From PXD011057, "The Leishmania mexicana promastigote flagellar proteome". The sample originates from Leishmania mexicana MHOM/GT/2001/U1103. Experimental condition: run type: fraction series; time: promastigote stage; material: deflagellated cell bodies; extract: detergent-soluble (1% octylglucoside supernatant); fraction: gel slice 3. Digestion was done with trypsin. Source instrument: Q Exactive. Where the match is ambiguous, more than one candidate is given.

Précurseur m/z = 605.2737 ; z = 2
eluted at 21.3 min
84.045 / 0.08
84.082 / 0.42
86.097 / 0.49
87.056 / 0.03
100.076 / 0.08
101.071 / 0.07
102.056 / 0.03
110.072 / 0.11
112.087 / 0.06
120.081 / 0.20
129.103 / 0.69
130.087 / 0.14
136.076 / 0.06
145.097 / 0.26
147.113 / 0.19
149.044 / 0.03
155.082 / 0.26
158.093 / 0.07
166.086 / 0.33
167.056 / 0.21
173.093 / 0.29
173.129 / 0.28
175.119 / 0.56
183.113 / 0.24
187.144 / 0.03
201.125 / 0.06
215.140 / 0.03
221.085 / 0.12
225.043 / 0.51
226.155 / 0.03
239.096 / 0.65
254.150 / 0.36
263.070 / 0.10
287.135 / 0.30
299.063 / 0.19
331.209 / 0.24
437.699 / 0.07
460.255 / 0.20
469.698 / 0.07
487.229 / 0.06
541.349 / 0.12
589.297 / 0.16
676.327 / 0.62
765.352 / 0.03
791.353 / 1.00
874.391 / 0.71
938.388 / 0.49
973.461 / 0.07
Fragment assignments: {"84.045": "E-18 immonium", "102.056": "E immonium", "112.087": "R-17 immonium", "145.097": "a2", "155.082": "b2-18", "158.093": "y1-17", "173.093": "b2", "173.129": "internal TV-28", "175.119": "y1", "183.113": "internal TV-18", "201.125": "internal TV", "254.150": "b3-18", "263.070": "internal M[Oxidation]D", "331.209": "y3", "437.699": "y8-64^2+", "460.255": "y4", "469.698": "y8^2+", "589.297": "y5", "676.327": "y6", "791.353": "y7", "874.391": "y8-64", "938.388": "y8", "973.461": "y9-64"}
Candidate sequences:
  ATVM[Oxidation]DSEEGVR (prob. 99%)
Error: -1.2 ppm
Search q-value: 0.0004